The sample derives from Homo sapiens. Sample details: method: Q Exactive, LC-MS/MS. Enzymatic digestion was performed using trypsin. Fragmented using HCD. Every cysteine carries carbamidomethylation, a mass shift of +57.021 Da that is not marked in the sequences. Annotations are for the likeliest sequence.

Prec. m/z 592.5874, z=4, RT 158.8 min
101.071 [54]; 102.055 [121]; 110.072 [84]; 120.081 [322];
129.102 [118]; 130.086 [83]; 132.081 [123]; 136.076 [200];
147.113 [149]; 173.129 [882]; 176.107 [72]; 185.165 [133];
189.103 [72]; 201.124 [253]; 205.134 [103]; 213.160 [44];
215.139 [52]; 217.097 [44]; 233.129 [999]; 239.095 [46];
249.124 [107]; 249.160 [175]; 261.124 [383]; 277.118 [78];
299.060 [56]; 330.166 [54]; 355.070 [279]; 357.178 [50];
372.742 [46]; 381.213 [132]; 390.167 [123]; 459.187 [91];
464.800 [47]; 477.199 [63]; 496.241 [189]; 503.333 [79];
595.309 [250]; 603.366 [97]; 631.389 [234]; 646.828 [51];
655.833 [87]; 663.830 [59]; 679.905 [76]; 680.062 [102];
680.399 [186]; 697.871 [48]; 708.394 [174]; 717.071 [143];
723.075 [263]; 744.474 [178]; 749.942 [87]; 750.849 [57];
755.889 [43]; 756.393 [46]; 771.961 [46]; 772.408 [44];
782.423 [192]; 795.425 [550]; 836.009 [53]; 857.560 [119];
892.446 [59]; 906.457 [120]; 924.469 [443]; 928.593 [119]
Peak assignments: y1 = 147.113, y4 = 503.333, y5 = 631.389, y6 = 744.474, y6 2+ = 372.742, y7 = 857.560, y8 = 928.593, y8 2+ = 464.800, y12 2+ = 679.905, y14 2+ = 771.961, y15 2+ = 836.009, y16 3+ = 603.366, y18 3+ = 680.062, y19 3+ = 723.075, b2 = 201.124, b3 = 330.166, b12 2+ = 663.830, b14 2+ = 755.889, y1-H2O = 129.102, y1-NH3 = 130.086, a2 = 173.129, imm Q = 101.071, imm E = 102.055, imm H = 110.072, y18 3+ isotope = 680.399, b14 2+ isotope = 756.393
Likeliest peptide: SLETEHKALTSEIALLQSRLK
P(correct): 99%
Also possible: n/a
Formula: C103H179N29O34
Calculated monoisotopic mass: 2366.3169 Da
Precursor error: +1.5 ppm
Share of listed intensity explained: 37%
Protein match: Dolichyl-diphosphooligosaccharide--protein glycosyltransferase subunit 1 (RPN1, P04843)
Position in protein: 518-538
Organism: Homo sapiens
Precursor neutral mass: 2366.320 Da